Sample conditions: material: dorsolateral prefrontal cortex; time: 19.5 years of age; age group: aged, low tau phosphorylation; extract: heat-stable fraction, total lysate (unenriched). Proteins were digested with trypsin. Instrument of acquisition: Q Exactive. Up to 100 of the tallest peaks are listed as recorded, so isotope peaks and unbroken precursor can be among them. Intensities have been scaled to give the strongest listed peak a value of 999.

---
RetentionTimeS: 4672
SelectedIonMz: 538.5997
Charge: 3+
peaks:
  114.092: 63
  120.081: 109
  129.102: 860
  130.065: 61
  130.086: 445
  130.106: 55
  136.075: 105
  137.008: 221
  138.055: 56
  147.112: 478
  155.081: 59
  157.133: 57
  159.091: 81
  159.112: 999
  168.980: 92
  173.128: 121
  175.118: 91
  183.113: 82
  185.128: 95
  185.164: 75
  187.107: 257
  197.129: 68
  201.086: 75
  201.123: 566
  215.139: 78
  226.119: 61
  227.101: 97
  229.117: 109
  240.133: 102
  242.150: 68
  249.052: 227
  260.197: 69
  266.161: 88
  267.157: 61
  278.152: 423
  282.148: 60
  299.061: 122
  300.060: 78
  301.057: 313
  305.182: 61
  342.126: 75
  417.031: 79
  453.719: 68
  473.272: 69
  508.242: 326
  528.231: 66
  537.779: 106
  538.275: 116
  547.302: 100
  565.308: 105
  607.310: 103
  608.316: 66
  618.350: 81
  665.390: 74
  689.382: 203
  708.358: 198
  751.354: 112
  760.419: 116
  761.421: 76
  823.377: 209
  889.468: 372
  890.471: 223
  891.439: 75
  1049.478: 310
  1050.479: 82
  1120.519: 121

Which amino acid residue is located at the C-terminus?
Lysine, symbol K.

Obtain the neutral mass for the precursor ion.
First m/z − 1.00728, then × 3: 1612.777 Da.

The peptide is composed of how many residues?
14 residues long.

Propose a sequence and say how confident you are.
VEHKAPEDTVTEMK
Probability: 99%
Runners-up: none

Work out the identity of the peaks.
129.10 y1-H2O, 130.09 y1-NH3, 130.11 y1-H2O M+1, 147.11 y1, 201.12 a2, 229.12 b2, 278.15 y2, 342.13 int. PED, 453.72 b8++, 508.24 y4, 547.30 b5-H2O, 565.31 b5, 607.31 y5, 608.32 y5 M+1, 708.36 y6, 823.38 y7, 1049.48 y9, 1050.48 y9 M+1, 1120.52 y10

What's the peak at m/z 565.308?
The peak at m/z 565.308 is b5: the first 5 residues (VEHKA), charge 1+.